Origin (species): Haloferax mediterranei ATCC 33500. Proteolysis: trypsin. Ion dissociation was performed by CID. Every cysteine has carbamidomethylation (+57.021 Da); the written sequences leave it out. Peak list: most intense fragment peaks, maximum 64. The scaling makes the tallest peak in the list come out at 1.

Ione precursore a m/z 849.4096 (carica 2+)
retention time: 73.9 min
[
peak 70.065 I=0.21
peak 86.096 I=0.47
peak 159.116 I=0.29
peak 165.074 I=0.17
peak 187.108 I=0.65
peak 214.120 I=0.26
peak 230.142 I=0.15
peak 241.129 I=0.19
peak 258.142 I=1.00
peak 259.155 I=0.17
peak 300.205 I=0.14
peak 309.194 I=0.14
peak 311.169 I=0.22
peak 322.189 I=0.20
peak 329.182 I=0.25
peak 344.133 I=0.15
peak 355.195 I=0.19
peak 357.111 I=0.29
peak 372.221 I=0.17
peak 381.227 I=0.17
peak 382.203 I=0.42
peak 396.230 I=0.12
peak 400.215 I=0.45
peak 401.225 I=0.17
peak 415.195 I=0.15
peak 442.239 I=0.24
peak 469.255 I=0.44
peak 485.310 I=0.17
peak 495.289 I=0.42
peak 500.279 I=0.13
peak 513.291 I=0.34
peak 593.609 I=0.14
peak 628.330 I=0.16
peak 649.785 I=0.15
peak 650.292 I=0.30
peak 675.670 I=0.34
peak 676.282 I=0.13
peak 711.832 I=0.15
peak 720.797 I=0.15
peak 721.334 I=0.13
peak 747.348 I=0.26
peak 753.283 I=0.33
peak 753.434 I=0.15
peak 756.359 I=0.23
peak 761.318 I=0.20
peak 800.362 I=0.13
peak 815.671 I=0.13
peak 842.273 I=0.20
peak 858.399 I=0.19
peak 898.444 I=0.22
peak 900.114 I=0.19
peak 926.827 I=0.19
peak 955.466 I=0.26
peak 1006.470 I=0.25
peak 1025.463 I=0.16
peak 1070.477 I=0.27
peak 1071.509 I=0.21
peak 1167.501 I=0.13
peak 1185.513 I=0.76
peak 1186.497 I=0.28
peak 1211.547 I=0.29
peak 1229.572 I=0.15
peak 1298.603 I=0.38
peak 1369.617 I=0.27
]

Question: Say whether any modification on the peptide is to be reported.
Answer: No, there is none to report.

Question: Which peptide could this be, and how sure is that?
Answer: SVAAAIDDGGGESVFFR (prob. 99%)

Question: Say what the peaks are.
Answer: 86.096: imm. L/I | 187.108: b2 | 214.120: AAA internal | 258.142: b3 | 311.169: b4-H2O | 322.189: y2 | 329.182: b4 | 372.221: a5 | 382.203: b5-H2O | 400.215: b5 | 469.255: y3 | 495.289: b6-H2O | 628.330: b7 | 711.832: y14-H2O(2+) | 747.348: y15-H2O(2+) | 756.359: y15(2+) | 898.444: y8 | 955.466: y9 | 1025.463: b12-H2O | 1070.477: y10 | 1167.501: y11-H2O | 1185.513: y11 | 1211.547: b14-H2O | 1229.572: b14 | 1298.603: y12 | 1369.617: y13

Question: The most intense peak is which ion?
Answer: m/z 258.142 is assigned as b3, that is, the first 3 residues (SVA), charge 1+.

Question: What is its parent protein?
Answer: Oxidoreductase (C439_04575, M0J4G9), residues 85 to 101; it is shared, with other genes numbering 1.

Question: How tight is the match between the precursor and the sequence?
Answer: The error is -0.6 ppm, given a calculated m/z of 849.4101.

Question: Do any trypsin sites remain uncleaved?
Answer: It has none.